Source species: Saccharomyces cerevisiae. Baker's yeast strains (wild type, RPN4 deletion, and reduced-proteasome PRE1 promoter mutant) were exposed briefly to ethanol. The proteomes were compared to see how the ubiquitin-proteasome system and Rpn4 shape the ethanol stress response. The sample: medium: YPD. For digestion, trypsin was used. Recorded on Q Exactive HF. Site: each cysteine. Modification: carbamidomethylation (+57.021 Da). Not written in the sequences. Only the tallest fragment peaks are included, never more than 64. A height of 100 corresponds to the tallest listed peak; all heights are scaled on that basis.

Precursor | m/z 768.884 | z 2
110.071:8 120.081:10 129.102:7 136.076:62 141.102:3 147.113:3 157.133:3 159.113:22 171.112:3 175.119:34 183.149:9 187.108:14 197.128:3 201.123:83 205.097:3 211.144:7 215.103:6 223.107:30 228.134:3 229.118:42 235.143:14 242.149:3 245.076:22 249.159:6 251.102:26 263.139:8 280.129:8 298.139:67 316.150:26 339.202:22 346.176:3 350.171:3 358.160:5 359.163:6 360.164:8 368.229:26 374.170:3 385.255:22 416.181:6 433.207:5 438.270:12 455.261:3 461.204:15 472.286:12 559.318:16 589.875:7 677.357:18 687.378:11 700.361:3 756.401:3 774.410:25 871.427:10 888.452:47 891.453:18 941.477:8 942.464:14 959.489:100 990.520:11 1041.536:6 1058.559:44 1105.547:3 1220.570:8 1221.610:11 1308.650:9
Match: DLSYVANSQSSPLR
Probability correct: 99%
Theoretical neutral mass: 1535.7580 Da
Intensity explained: 75%
Bond coverage: 11 of 13
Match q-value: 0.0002
Source protein: Acetyl-CoA carboxylase (ACC1, Q00955)
Organism: Saccharomyces cerevisiae
Neutral mass: 1535.753 Da
Interpreted peaks:
136.076,immonium Y
171.112,VA internal
175.119,y1
183.149,PL-CO internal
201.123,a2
211.144,PL internal
223.107,SY-CO internal
229.118,b2
235.143,YV-CO internal
251.102,SY internal
263.139,YV internal
298.139,b3-H2O
316.150,b3
350.171,SYV internal
368.229,y3-NH3
385.255,y3
455.261,y4-NH3
461.204,b4-H2O
472.286,y4
559.318,y5
687.378,y6
756.401,y7-H2O
774.410,y7
871.427,y8-NH3
888.452,y8
941.477,y9-H2O
942.464,y9-NH3
959.489,y9
1041.536,y10-NH3
1058.559,y10
1221.610,y11
1308.650,y12